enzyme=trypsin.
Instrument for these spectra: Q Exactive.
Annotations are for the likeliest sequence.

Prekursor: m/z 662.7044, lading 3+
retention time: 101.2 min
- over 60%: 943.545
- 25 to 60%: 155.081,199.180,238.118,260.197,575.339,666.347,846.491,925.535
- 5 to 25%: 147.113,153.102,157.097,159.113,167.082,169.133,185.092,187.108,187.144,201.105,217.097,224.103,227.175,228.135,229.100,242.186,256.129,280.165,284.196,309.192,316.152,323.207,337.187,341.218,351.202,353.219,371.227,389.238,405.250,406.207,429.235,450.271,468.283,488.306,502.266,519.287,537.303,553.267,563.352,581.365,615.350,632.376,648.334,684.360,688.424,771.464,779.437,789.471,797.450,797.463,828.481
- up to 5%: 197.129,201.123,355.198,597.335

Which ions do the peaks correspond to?
147.11 (y1), 155.08 (int. GP), 157.10 (int. PS-CO), 159.11 (int. SV-CO), 167.08 (int. PS-H2O), 185.09 (int. PS), 187.11 (int. SV), 199.18 (a2), 201.11 (int. PM-CO), 201.12 (int. SI), 227.18 (b2), 229.10 (int. PM), 238.12 (int. PGT-H2O), 242.19 (y2-H2O), 256.13 (int. PGT), 260.20 (y2), 284.20 (b3), 316.15 (int. SVE), 355.20 (int. LGPS), 371.23 (y3-H2O), 389.24 (y3), 429.24 (int. ISVE), 450.27 (b5-H2O), 468.28 (b5), 488.31 (y4), 563.35 (b6-H2O), 575.34 (y5), 581.37 (b6), 688.42 (y6), 771.46 (y7-H2O), 789.47 (y7), 797.45 (b8-H2O), 828.48 (y8-H2O), 846.49 (y8), 925.54 (y9-H2O), 943.55 (y9)

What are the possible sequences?
ILGPSIFSPMPGTISVELK
Confidence in the match: 99%

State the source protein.
Dihydrolipoyl dehydrogenase (lpdA, A0A0B6AR67), residues 116 to 134.

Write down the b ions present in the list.
b2, b3, b5 and b6.